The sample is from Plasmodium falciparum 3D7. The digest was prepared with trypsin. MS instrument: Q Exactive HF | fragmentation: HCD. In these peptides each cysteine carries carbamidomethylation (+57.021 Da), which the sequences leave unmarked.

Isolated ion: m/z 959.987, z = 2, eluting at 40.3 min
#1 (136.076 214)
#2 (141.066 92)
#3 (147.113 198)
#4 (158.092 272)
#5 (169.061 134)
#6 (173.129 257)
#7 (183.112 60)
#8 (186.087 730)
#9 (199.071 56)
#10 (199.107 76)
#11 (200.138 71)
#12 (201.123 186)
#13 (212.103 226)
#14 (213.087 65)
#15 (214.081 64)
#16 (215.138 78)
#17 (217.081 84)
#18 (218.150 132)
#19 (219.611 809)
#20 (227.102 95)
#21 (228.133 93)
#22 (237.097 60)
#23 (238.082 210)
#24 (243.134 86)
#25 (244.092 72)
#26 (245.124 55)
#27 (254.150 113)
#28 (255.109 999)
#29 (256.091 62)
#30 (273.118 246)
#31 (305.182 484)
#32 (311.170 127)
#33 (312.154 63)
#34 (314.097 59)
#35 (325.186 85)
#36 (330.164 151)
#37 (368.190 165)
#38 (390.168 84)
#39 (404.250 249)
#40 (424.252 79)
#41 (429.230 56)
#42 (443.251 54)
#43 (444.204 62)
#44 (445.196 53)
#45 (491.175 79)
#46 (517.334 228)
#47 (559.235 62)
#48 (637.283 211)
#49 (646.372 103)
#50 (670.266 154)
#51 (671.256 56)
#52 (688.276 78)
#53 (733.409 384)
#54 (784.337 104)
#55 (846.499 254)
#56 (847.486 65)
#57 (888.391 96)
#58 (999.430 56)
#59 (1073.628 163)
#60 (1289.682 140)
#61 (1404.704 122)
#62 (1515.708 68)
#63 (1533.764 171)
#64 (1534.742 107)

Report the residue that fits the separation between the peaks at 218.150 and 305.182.
Observed difference: 87.032. Matching residue: serine (S). Residue mass: 87.032.

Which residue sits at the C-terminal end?
K, that is, lysine.

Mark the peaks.
147.113: y1 +K | 218.150: y2 +A | 305.182: y3 +S | 404.250: y4 +V | 517.334: y5 +L | 646.372: y6 +E | 733.409: y7 +S | 846.499: y8 +L | 1073.628: y10 +NL | 1289.682: y12 +SE | 1533.764: y14 +ED | 186.087: b2 +NA | 273.118: b3 +S | 1515.708: b14 | 200.138: y2-H2O | 201.123: y2-NH3 | 169.061: b2-NH3 | 255.109: b3-H2O | 256.091: b3-NH3 | 368.190: b4-H2O | 158.092: a2 | 245.124: a3 | 199.071: internal-SE-H2O | 215.138: internal-IE-CO | 217.081: internal-SE | 228.133: internal-NL | 243.134: internal-IE | 244.092: internal-EN | 312.154: internal-SIE-H2O | 330.164: internal-SIE | 443.251: internal-LLSE

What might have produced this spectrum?
* NASIEDSENLLSELVSAK (confidence 0.99)

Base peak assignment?
The ion at m/z 255.109 is b3-H2O, corresponding to the first 3 residues (NAS), charge 1+ after loss of water.

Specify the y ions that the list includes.
y1, y2, y3, y4, y5, y6, y7, y8, y10, y12 and y14.

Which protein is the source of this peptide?
26S proteasome regulatory subunit p55, putative (PF3D7_1017900, Q8IJM0), residues 381 to 398.

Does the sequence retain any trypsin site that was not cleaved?
The peptide contains none.